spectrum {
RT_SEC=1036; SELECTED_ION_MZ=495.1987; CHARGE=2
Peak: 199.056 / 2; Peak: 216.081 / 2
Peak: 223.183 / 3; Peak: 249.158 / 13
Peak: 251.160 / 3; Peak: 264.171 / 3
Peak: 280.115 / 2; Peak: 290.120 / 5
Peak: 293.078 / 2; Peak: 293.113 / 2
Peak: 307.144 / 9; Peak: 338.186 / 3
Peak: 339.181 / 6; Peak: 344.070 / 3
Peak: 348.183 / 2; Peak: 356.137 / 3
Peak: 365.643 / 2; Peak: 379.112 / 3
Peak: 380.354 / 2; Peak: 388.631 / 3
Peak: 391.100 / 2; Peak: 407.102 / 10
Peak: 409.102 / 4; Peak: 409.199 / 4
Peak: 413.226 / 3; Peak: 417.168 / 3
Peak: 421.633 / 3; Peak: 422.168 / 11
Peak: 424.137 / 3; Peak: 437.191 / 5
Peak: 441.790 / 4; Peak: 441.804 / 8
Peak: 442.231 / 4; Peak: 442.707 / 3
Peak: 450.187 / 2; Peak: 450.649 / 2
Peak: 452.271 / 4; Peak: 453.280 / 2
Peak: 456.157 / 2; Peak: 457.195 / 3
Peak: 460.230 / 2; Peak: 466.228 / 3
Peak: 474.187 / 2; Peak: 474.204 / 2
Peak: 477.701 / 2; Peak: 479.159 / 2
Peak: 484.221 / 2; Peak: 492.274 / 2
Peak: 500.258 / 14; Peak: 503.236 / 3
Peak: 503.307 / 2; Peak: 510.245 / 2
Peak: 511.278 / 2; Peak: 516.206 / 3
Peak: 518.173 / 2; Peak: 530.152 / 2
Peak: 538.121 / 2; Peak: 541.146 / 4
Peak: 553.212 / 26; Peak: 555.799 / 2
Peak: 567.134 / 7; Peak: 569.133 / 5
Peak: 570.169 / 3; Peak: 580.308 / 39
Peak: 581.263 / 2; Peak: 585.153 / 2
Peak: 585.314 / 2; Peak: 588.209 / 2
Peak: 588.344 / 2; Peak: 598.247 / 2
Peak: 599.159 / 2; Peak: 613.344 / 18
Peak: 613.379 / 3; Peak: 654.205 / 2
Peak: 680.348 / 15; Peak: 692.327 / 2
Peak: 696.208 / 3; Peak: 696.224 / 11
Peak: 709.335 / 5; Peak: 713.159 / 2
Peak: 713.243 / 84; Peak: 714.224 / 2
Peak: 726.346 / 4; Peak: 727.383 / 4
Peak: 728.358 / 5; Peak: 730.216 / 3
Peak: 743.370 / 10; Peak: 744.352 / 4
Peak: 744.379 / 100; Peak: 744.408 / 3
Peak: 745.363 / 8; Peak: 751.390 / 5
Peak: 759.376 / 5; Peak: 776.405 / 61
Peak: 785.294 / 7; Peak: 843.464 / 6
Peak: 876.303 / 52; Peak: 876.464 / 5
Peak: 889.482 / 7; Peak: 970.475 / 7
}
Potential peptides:
* IYC[+57.0215]MDC[+57.0215]K (0.98)
Modifications: carbamidomethylation on C3 and carbamidomethylation on C6; Elemental formula: C40H64N10O13S3; Monoisotopic mass: 988.3816 Da; Mass error: +1.2 ppm; Share of listed intensity explained: 29%; Cleavages seen: 5 of 6; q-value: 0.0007; Order not shown by the fragments: C6-K7
Matched peaks:
249.158  a2
290.120  y2-NH3
307.144  y2
422.168  y3
437.191  b3
553.212  y4
567.134  C[+57.0215]MDC[+57.0215] internal
570.169  YC[+57.0215]MD internal
696.208  y5-NH3
713.243  y5
876.303  y6

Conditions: The material is from Adineta vaga. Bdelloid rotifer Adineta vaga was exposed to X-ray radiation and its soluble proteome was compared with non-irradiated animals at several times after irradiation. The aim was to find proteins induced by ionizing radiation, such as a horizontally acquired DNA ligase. Experimental condition: material: whole animal soluble protein extract. The proteins underwent trypsin digestion. Instrument used: timsTOF Pro.